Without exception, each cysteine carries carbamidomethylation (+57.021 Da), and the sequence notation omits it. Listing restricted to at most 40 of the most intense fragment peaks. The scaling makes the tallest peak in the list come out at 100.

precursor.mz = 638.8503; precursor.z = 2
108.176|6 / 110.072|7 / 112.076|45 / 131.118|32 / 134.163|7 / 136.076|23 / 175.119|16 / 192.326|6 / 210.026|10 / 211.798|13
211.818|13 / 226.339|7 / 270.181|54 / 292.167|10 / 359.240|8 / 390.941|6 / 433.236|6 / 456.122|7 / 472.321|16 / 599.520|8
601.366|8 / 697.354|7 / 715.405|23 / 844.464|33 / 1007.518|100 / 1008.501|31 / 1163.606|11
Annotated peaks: y1 +R = 175.119, y3 +AL = 359.240, y4 +L = 472.321, y5 +E = 601.366, y6 +N = 715.405, y8 +YE = 1007.518, y9 +K(+27.99) = 1163.606, b2 +LK(+27.99) = 270.181, imm Y = 136.076
Proposed peptide: LK(+27.99)YENELALR
Confidence: fair
Other possibilities: (+27.99)-LKYENELALR, speculative
Precursor neutral mass: 1275.686 Da

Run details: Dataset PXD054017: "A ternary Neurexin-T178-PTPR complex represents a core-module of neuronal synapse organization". Species in the dataset: Mus musculus and Rattus norvegicus. Conditions of this sample: genotype: T178B knockdown (shRNA); treatment: affinity purification with anti-PTPRS; method: Q Exactive HF-X, HCD top25. Proteolysis was carried out with trypsin.